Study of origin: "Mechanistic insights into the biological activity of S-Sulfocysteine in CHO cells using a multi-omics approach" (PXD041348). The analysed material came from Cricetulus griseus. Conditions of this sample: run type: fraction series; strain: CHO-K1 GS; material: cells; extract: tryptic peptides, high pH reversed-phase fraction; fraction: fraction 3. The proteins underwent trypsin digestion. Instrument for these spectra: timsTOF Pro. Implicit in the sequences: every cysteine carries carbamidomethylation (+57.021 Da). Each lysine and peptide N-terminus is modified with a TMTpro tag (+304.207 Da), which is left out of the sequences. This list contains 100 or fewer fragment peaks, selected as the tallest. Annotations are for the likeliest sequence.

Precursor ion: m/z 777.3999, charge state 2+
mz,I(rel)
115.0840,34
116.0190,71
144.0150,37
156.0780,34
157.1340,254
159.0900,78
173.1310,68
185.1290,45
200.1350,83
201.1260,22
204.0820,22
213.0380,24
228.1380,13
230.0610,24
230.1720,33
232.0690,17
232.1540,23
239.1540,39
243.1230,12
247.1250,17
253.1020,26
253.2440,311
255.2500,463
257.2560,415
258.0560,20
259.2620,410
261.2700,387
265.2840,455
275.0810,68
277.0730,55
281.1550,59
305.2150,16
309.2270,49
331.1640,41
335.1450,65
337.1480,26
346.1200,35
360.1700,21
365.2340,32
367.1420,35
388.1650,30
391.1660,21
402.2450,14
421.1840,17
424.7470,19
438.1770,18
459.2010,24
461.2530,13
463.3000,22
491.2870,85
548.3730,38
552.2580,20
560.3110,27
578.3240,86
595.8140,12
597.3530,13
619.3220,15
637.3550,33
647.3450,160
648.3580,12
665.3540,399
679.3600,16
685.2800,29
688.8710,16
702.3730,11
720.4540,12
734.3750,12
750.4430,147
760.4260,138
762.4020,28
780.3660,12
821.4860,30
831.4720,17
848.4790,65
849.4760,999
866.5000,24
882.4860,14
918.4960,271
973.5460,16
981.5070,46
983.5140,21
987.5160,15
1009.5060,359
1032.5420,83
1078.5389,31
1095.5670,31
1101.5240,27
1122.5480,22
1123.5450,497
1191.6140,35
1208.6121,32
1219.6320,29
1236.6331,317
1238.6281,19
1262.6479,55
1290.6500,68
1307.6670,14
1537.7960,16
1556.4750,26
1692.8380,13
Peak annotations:
- 247.1250: y2+
- 491.2870: b1+
- 578.3240: b2+
- 665.3540: b3+
- 849.4760: b5+
- 1009.5060: b6+
- 1123.5450: b7+
- 1236.6331: b8+
- 1307.6670: b9+
- 560.3110: b2-H2O+
- 647.3450: b3-H2O+
- 760.4260: b4-H2O+
- 831.4720: b5-H2O+
- 1290.6500: b9-NH3+
- 463.3000: a1+
- 637.3550: a3+
- 981.5070: a6+
- 388.1650: int. CNI
- 459.2010: int. LACN
- 159.0900: Imm-W
- 305.2150: whole tag
First choice: WSSLACNIALD (almost certain)
PTMs: only the fixed ones; Theoretical neutral mass: 1552.7880 Da; Error: -1.8 ppm; Share of listed intensity explained: 40%; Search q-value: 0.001; Protein match: T-complex protein 1 subunit gamma (Cct3, G3HG83); Protein positions: 168-178; Organism: Cricetulus griseus; Neutral mass: 1552.785 Da; Peptide ends: one end was not made by the enzyme